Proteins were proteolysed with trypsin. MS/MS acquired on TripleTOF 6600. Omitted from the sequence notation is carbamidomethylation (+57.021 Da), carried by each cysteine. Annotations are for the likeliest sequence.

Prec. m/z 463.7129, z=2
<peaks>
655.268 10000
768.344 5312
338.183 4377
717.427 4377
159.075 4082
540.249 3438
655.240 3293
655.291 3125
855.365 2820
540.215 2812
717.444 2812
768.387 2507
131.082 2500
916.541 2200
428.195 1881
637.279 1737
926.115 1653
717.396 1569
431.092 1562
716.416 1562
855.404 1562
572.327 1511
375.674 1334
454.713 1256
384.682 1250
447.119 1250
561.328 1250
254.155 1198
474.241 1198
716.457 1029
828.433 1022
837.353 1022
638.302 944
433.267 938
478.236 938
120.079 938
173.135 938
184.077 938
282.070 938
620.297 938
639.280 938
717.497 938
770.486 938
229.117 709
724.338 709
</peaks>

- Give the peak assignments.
  - a2, 131.082
- b2, 159.075
- internal-LD, 229.117
- b3-H2O, 254.155
- y2, 338.183
- y6-H2O 2+, 375.674
- y6 2+, 384.682
- y7 2+, 428.195
- parent-H2O 2+, 454.713
- y4, 540.249
- y5-H2O, 637.279
- y5, 655.268
- y6, 768.344
- y7-H2O, 837.353
- y7, 855.365

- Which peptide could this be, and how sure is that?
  {"ASLDSDYR": "99%"}

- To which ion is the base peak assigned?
  m/z 655.268 is assigned as y5, that is, the last 5 residues (DSDYR), charge 1+.